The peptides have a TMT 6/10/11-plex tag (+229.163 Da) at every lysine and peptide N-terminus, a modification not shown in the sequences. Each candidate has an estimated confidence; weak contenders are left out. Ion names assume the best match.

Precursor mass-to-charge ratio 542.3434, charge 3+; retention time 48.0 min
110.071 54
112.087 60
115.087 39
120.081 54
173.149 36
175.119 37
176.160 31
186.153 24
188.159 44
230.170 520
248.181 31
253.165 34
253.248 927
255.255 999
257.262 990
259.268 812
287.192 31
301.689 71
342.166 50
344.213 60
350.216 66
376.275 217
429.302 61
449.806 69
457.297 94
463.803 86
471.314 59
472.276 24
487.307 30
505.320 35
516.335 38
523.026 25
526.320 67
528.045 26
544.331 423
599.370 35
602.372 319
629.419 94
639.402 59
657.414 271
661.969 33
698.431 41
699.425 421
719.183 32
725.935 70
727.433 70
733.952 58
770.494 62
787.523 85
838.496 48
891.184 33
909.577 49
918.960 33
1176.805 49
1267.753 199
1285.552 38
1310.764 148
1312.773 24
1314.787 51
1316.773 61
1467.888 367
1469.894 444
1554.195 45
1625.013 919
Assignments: y1 +K at 376.275, y2 +E at 505.320, y2++ at 253.165, y3 +P at 602.372, y3++ at 301.689, y4 +P at 699.425, y4++ at 350.216, b1 +G at 287.192, b2 +G at 344.213, b3 +L at 457.297, b7++ at 463.803, y2-H2O at 487.307, b7-NH3 at 909.577, a3 at 429.302, parent at 1625.013, R-NH3 immonium at 112.087, whole tag at 230.170
Assignment: GGLRIISPPEK
Chance of being right: 99%
Not ruled out: -
Modified residues: only the fixed ones
Theoretical neutral mass: 1624.0078 Da
Backbone bonds with an ion: 7 of 10
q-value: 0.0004
Protein: Pea (P.sativum) legumin subunit pair mRNA (Q41036)
Location: 2-12
Organism: Pisum sativum
Observed mass: 1624.008 Da

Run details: Species: Lathyrus oleraceus subsp. oleraceus. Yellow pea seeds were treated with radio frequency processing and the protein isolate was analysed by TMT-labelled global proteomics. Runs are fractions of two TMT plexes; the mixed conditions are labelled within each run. Protein digestion was performed with trypsin. Instrument for these spectra: Q Exactive.